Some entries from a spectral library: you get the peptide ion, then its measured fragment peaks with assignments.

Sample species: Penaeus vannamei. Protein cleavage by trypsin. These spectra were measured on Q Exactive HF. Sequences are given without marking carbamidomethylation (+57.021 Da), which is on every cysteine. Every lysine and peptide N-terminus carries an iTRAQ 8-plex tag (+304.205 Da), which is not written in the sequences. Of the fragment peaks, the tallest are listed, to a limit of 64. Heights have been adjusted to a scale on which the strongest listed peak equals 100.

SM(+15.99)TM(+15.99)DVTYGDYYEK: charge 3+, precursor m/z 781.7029
110.071:27% / 112.087:10% / 136.076:92% [imm(Y)] / 139.086:8% / 141.093:14% / 143.101:18%
145.099:30% / 147.110:14% / 156.076:10% / 157.097:9% / 158.080:11% / 158.092:12%
159.103:9% / 160.087:15% / 161.110:8% / 163.097:9% / 163.111:15% / 175.119:55%
201.181:47% / 203.184:19% / 205.189:8% / 219.192:50% / 221.194:17% / 223.200:11%
237.122:14% / 253.079:10% / 265.117:9% / 305.207:26% / 318.091:9% / 318.126:35%
323.217:12% / 335.148:71% / 336.116:11% [int(YGD)] / 362.173:7% / 392.238:8% [b1] / 404.276:9%
447.137:9% / 451.314:54% [y1] / 451.699:8% / 458.219:10% / 464.192:85% / 551.756:9%
562.347:11% [y2-H2O] / 579.219:100% / 580.358:33% [y2] / 602.778:11% / 608.292:9% / 640.328:8% [b3]
690.269:9% / 743.418:28% [y3] / 763.452:66% / 764.236:17% / 764.436:24% / 765.255:8%
783.445:22% / 838.384:11% [b5-CH4SO] / 902.385:21% [b5] / 906.480:9% [y4] / 1001.453:11% [b6] / 1020.492:8%
1021.513:8% [y5] / 1078.543:14% [y6] / 1084.497:11% [b7-H2O] / 1102.505:9% [b7]
Probability correct: 99%

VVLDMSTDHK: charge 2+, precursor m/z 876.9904
110.071:33% [imm(H)] / 136.075:9% / 139.086:13% / 141.093:24% / 143.101:34% / 143.110:12%
145.099:43% / 145.110:15% / 147.110:26% / 149.116:11% / 155.118:20% / 156.077:6%
157.097:15% / 159.104:14% / 160.088:9% / 161.110:11% / 163.111:21% / 167.081:10%
175.119:35% / 185.092:17% / 201.182:81% / 203.121:11% / 203.183:34% / 205.190:16%
219.192:61% / 221.194:28% / 223.201:18% / 253.078:10% / 280.165:6% / 290.146:19%
301.429:6% / 304.226:8% / 305.209:43% [intact tag] / 323.217:29% / 333.164:15% / 376.244:6%
376.290:16% [a1] / 388.282:6% / 403.281:7% / 404.278:100% [b1] / 418.294:8% / 420.235:7%
451.314:48% [y1] / 475.355:6% [a2] / 484.228:6% / 503.346:41% [b2] / 588.374:54% [y2] / 616.432:13% [b3]
680.914:21% / 731.459:29% [b4] / 767.897:10% / 813.483:7% / 859.434:6% / 867.445:6%
867.985:10% [p-H2O 2+] / 886.849:9% / 1022.526:16% [y6] / 1131.533:6% / 1137.546:10% [y7] / 1165.611:19% [b8]
1250.634:11% [y8] / 1349.696:17% [y9] / 1448.769:27% / 1534.801:8%
Probability correct: 99%